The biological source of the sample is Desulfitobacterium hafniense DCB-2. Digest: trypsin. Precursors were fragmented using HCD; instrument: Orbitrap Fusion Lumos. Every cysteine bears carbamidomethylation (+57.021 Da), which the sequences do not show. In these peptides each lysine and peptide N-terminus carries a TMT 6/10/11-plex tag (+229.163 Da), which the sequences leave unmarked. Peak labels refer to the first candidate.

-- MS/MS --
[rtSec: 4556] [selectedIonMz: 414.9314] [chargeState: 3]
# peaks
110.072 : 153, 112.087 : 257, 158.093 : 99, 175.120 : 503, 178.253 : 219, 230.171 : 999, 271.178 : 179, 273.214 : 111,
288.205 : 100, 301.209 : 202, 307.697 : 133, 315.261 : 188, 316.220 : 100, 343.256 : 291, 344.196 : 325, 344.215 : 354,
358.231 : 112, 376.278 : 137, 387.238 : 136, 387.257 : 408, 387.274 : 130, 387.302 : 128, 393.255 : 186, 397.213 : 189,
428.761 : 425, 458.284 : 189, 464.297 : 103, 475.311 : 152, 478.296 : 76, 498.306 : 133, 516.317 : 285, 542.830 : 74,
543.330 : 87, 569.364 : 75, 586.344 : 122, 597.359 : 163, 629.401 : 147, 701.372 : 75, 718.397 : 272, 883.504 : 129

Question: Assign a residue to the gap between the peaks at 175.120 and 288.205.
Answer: The two peaks differ by 113.085; this matches leucine or isoleucine (L/I), residue mass 113.084.

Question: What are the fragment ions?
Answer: y1+ (175.12) | y2+ (288.21) | y3+ (387.27) | y4+ (516.32) | y5+ (629.40) | y6++ (393.26) | b1+ (343.26) | b2+ (458.28) | b3++ (307.70) | b5++ (428.76) | b6++ (478.30) | y1-NH3+ (158.09) | y2-NH3+ (271.18) | y4-H2O+ (498.31) | y7-NH3+ (883.50) | b3-NH3+ (597.36) | a1+ (315.26) | R-NH3 immonium (112.09) | intact tag (230.17)

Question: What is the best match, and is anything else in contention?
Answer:
1. IDRIEVIR, 99%

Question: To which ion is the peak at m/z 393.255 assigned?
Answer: The peak at m/z 393.255 is the ion y6++, which here means the last 6 residues (RIEVIR), charge 2+.

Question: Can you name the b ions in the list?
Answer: b1, b2, b3, b5 and b6.